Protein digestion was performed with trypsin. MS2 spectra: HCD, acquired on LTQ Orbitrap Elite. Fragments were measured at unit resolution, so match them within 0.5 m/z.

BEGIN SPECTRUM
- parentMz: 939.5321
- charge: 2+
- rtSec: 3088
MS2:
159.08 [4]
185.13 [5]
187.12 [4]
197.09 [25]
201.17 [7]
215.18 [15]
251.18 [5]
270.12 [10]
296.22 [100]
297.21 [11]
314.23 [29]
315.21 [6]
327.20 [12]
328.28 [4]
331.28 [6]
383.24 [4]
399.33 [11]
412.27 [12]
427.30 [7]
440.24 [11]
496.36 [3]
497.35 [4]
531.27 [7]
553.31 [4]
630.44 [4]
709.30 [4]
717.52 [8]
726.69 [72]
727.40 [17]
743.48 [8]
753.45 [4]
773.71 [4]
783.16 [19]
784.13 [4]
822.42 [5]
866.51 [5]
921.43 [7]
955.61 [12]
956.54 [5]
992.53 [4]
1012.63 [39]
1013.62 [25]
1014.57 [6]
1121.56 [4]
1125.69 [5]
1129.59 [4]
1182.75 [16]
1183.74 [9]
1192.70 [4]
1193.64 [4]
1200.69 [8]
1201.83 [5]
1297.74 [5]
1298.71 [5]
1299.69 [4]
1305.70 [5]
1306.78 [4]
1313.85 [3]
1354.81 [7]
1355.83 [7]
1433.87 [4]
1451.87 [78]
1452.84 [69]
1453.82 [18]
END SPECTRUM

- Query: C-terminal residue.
  Residue: lysine (K).

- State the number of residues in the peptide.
  19 residues long.

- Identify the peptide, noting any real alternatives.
  ITVLPGDGIGPDIVAEALK (confidence 99%)

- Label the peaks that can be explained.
  b3-H2O = 296.22; y15 = 1451.87; y15^2 = 726.69; y15 13C = 1452.84; y10 = 1012.63; b3 = 314.23; b2-H2O = 197.09; y10 13C = 1013.62; y16^2 = 783.16; y12 = 1182.75; b2 = 215.18; y9 = 955.61; a4 = 399.33; y12 13C = 1183.74; y7 = 743.48; b4 = 427.30; y14 = 1354.81; y5 = 531.27; y14 13C = 1355.83; y3 = 331.28; y13 = 1297.74; y9 13C = 956.54; y13 13C = 1298.71; y11 = 1125.69; b9 = 866.51; y6 = 630.44; b8 = 753.45; y15-H2O = 1433.87; a2 = 187.12; a5 = 496.36

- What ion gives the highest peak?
  It is b3-H2O at m/z 296.22: the first 3 residues (ITV), charge 1+ after loss of water.

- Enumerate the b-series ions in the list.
  b2, b3, b4, b8 and b9.